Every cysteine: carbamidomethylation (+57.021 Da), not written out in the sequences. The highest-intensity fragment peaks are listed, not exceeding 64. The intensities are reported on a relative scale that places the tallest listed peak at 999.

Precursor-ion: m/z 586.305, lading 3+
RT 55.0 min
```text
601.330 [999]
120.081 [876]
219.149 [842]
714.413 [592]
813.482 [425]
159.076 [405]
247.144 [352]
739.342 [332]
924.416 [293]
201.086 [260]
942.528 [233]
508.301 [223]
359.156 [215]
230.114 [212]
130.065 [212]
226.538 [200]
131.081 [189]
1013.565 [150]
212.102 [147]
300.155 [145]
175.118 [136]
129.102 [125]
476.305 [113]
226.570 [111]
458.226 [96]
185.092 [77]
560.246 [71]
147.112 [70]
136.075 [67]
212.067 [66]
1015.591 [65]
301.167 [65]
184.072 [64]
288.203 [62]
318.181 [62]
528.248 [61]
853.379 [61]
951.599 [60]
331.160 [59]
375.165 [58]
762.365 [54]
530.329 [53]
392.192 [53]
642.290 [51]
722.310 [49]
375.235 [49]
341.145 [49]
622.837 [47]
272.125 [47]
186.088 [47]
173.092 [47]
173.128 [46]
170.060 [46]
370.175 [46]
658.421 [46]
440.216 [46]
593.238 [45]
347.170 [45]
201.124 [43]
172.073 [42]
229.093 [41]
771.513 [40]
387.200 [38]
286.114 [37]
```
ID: NNGNLNDPM(+15.99)IKIELR
Reliability: 0.90
Molecular formula: C73H125N23O25S
Theoretical neutral mass: 1755.8938 Da
Intensity explained: 10%
Bond coverage: 9 of 14
From protein: Uncharacterized protein (CBS1_04960, A0ABX5QRW9)
Order not shown by the fragments: N4-L5, N6-D7, P8-M9, I12-E13
Interpreted peaks: y1 = 175.12, b2-NH3 = 212.07, b2 = 229.09, b3 = 286.11, y2 = 288.20, y8-CH4SO(2+) = 476.31, y8(2+) = 508.30, y4 = 530.33, y10(2+) = 622.84, y5 = 658.42, y6 = 771.51, y8-CH4SO = 951.60, y8 = 1015.59

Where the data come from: The sample is from Fervidobacterium changbaicum. Recorded for this sample: strain: CBS-1; genome: CP026721. For digestion, trypsin was used. Acquisition instrument: Orbitrap Exploris 480.